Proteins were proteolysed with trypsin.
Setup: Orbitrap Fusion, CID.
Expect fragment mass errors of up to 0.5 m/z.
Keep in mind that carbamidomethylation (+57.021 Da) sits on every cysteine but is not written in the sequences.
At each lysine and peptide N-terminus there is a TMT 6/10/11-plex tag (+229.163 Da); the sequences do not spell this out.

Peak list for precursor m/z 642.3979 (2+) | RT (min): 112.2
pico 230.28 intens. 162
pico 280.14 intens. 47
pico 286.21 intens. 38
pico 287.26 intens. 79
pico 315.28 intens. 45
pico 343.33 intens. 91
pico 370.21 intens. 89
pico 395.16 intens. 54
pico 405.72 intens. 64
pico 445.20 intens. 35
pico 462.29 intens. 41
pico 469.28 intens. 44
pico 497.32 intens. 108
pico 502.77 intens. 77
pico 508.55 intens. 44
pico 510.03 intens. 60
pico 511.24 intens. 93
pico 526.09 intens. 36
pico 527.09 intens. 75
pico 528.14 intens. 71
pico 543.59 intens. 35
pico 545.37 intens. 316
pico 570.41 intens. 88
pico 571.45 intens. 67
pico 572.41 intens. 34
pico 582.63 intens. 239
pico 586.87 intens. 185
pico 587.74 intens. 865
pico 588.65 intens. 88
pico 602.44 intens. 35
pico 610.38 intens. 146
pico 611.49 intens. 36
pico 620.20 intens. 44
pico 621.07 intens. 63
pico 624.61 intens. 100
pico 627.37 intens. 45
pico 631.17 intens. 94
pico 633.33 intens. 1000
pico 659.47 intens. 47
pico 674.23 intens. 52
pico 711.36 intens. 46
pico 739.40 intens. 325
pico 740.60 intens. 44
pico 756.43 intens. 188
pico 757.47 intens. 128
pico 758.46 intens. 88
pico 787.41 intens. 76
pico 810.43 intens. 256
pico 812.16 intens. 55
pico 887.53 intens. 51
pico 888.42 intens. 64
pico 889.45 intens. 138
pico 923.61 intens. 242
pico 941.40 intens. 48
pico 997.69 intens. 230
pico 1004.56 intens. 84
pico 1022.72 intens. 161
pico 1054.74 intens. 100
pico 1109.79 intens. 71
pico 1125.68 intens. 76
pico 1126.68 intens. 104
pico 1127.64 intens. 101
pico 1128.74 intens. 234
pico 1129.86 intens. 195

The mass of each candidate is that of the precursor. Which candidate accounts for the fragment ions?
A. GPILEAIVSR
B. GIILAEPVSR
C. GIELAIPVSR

Option A. Matched fragment ions of the b and y series: 12 for A, 6 for B and 7 for C.

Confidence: high
Peaks accounted for: y5 at 545.37 | y7 at 787.41 | y9 at 997.69 | b1 at 287.26 | b3 at 497.32 | b4 at 610.38 | b5 at 739.40 | b6 at 810.43 | b7 at 923.61 | b8 at 1022.72 | b9 at 1109.79 | b8-H2O at 1004.56 | a3 at 469.28 | precursor-H2O 2+ at 633.33 | b4 13C at 611.49